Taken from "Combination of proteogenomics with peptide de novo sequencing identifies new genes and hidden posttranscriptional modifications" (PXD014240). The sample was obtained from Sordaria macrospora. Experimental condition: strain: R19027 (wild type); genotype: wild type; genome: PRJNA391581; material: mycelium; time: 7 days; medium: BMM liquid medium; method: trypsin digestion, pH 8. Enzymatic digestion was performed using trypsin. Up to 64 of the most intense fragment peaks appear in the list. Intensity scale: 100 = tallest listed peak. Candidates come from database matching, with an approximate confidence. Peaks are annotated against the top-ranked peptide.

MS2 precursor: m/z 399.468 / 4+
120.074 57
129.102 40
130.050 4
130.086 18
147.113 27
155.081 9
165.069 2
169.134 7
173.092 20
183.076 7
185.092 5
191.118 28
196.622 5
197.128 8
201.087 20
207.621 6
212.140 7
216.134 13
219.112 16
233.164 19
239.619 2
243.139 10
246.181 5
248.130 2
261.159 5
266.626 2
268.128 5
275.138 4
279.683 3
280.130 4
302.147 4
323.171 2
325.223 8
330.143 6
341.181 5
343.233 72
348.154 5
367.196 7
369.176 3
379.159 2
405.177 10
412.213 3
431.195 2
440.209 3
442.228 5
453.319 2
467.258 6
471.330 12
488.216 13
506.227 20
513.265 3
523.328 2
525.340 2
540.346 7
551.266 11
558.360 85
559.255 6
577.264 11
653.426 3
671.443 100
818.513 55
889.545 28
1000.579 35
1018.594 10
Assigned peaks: y6 = 671.443, y5 = 558.360, y3 = 343.233, y7 = 818.513, y1-18 = 129.102, y9-18 = 1000.579, y8 = 889.545, internal AF-28 = 191.118, y1 = 147.113, b4 = 506.227, internal AE = 201.087, internal TA = 173.092, internal FL-28 = 233.164, y1-17 = 130.086, internal AF = 219.112, b4-18 = 488.216, internal SK = 216.134, y4 = 471.330, b5 = 577.264, y9 = 1018.594, b3 = 405.177, internal TA-18 = 155.081, internal PV = 197.128, y3-18 = 325.223, internal AE-18 = 183.076, y5-18 = 540.346, b2-64 = 212.140, internal PV-28 = 169.134, b5-18 = 559.255, internal EAF-18 = 330.143, b3-64 = 341.181, internal EAF = 348.154, y2 = 246.181, b4-64 = 442.228, internal FL = 261.159, b5-18^2 = 280.130, y5^2 = 279.683, b5-64 = 513.265, y6-18 = 653.426, y4-18 = 453.319
Proposed sequence: M(+15.99)KETAEAFLSKPVK (prob. 99%)
Elemental formula: C71H119N17O22S
Explained intensity: 83%
Bond coverage: 11 of 13
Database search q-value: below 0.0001